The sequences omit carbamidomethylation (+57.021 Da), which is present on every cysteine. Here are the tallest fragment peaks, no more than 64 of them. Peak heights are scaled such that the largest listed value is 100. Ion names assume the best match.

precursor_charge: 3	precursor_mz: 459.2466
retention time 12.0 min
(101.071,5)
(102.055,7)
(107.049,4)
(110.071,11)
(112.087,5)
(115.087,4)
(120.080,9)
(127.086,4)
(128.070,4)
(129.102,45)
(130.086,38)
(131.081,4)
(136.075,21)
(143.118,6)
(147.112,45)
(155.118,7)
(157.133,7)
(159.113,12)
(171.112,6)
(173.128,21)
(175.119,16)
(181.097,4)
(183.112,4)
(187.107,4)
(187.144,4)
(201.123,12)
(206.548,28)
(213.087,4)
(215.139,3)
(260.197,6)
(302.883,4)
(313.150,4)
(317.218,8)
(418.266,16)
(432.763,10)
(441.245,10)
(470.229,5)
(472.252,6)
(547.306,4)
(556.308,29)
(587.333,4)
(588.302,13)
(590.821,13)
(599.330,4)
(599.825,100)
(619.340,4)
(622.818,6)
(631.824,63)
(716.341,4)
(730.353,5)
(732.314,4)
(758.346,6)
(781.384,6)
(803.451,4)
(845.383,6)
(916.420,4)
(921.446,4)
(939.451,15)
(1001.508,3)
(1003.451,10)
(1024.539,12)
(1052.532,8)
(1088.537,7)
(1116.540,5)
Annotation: y1 +K 147.112, y2 +I 260.197, y3 +G 317.218, y3^2+ 159.113, y4 +T 418.266, y5 +Q[+0.9840] 547.306, y10^2+ 588.302, y11^2+ +S 631.824, b2 +IS 201.123, b10 1116.540, y1-H2O 129.102, y1-NH3 130.086, y10-CH4SO^2+ 556.308, y11-CH4SO^2+ 599.825, y11-H2O^2+ 622.818, b2-H2O 183.112, b10-CH4SO 1052.532, a2 173.128, a10 1088.537, internal-SVRE 472.252, imm(E) 102.055, imm(R-NH3) 112.087
Match: ISVREPM[+15.9949]Q[+0.9840]TGIK
Confidence: very high
Lower-ranked matches: none
Monoisotopic mass: 1374.7177 Da; Error: +0.2 ppm; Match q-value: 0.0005; Organism: Mus musculus; Stretches of unproven order: V3-M7

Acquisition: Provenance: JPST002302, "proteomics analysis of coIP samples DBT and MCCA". Organism(s): Mus musculus. Protein cleavage by trypsin. Instrument: Q Exactive, HCD.